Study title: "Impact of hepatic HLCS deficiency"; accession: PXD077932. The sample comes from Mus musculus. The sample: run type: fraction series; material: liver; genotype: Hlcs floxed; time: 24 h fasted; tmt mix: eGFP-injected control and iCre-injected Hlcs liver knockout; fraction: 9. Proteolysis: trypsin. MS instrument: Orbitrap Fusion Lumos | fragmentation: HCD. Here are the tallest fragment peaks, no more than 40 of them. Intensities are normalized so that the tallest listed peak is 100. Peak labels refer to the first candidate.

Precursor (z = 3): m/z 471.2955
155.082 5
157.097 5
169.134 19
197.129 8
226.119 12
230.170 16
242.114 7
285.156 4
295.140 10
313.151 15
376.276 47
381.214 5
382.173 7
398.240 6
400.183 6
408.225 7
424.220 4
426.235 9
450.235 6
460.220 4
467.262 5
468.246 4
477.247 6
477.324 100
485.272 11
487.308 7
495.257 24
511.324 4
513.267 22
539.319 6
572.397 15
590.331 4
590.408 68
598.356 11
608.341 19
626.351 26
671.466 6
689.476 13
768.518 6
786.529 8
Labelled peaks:
m/z 376.276: y1 +K(tmt)
m/z 477.324: y2 +T
m/z 590.408: y3 +L
m/z 689.476: y4 +V
m/z 786.529: y5 +P
m/z 242.114: b3 +SPG
m/z 313.151: b4 +A
m/z 400.183: b5 +S
m/z 513.267: b6 +L
m/z 626.351: b7 +L
m/z 572.397: y3-18
m/z 671.466: y4-18
m/z 768.518: y5-18
m/z 295.140: b4-18
m/z 382.173: b5-18
m/z 495.257: b6-18
m/z 608.341: b7-18
m/z 157.097: a2
m/z 285.156: a4
m/z 485.272: a6
m/z 598.356: a7
m/z 155.082: int(PG)
m/z 169.134: int(PV-28)
m/z 197.129: int(PV)
m/z 226.119: int(PGA)
m/z 426.235: int(PGASL)
m/z 539.319: int(PGASLL)
m/z 230.170: intact tag
Leading candidate: SPGASLLPVLTK(tmt), 99%
Formula: C62[13C]4H115N14[15N]O18
Calculated mass: 1410.8649 Da
Bond coverage: 9 of 11
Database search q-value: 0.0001
Order not fixed by the main ion series: S1-G3